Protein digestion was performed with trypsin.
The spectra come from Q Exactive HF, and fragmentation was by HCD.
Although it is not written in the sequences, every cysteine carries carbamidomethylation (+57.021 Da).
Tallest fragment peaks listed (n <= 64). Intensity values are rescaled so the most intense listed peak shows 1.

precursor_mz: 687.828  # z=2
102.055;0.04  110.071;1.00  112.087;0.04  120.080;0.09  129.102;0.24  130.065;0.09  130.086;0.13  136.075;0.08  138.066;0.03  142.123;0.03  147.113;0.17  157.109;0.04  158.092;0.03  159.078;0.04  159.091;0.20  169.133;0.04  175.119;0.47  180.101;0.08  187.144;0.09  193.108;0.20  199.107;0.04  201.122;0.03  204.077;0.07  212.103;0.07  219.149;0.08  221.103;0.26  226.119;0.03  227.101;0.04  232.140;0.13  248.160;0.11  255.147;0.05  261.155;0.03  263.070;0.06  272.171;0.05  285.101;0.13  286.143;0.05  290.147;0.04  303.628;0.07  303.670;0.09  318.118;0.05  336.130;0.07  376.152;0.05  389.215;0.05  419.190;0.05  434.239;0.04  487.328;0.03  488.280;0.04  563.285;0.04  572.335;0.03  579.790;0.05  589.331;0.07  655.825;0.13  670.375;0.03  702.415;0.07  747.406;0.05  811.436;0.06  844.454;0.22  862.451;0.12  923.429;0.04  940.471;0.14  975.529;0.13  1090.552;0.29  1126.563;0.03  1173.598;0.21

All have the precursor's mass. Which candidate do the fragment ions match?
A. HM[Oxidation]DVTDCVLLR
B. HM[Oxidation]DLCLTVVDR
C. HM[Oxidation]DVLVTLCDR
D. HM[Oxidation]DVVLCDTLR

Option B: HM[Oxidation]DLCLTVVDR.

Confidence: 0.99
What each peak is: 175.119 [y1] | 290.147 [y2] | 389.215 [y3] | 488.280 [y4] | 589.331 [y5] | 702.415 [y6] | 862.451 [y7] | 975.529 [y8] | 1090.552 [y9] | 285.101 [b2] | 157.109 [y1-H2O] | 158.092 [y1-NH3] | 1173.598 [y10-CH4SO] | 221.103 [b2-CH4SO] | 336.130 [b3-CH4SO] | 655.825 [precursor-CH4SO++] | 376.152 [int. M[Oxidation]DL] | 110.071 [immonium H] | 112.087 [immonium R-NH3]